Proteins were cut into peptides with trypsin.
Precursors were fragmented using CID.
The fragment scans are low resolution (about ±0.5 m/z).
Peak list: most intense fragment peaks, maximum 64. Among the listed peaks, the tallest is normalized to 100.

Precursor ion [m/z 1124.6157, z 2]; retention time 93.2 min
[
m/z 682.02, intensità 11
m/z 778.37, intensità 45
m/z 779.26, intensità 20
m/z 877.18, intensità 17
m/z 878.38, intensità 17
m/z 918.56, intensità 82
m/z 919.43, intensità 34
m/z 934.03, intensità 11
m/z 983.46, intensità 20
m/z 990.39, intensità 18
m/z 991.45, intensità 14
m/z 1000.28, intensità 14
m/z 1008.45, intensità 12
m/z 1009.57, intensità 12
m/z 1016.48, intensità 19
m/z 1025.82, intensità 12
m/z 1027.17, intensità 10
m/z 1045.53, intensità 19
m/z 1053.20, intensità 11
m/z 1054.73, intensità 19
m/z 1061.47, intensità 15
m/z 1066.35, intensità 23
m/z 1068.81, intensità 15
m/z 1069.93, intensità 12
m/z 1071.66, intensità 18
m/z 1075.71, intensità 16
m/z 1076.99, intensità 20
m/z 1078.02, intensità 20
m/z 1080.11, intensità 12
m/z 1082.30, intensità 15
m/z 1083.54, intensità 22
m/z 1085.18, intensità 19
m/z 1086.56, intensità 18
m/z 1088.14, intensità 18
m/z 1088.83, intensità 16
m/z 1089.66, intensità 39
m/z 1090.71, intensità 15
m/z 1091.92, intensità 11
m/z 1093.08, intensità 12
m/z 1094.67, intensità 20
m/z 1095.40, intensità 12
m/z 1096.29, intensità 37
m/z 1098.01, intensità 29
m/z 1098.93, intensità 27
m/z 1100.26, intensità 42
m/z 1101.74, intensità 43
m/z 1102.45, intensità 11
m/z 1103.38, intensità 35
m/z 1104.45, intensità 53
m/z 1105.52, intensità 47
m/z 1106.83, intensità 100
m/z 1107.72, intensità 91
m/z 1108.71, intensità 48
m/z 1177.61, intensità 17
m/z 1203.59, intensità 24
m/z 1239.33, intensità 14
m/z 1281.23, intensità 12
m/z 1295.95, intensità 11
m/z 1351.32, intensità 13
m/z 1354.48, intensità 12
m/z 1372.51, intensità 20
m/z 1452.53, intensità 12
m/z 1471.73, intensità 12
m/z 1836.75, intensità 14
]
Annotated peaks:
| m/z | ion |
|---|---|
| 778.37 | y7 |
| 877.18 | y8 +V |
| 990.39 | y9 +L |
| 1104.45 | y10 +N |
| 1203.59 | y11 +V |
| 918.56 | y17++ |
| 1096.29 | y20++ +LIE |
| 1045.53 | b10 |
| 1086.56 | y10-H2O |
| 779.26 | y7 isotope |
| 991.45 | y9 isotope |
| 1105.52 | y10 isotope |
Best match: GLIEPISSTFVNLVNADFIAK [90%]
Modifications: none; Elemental formula: C104H166N24O31; Intensity explained: 26%; Neutral mass: 2247.217 Da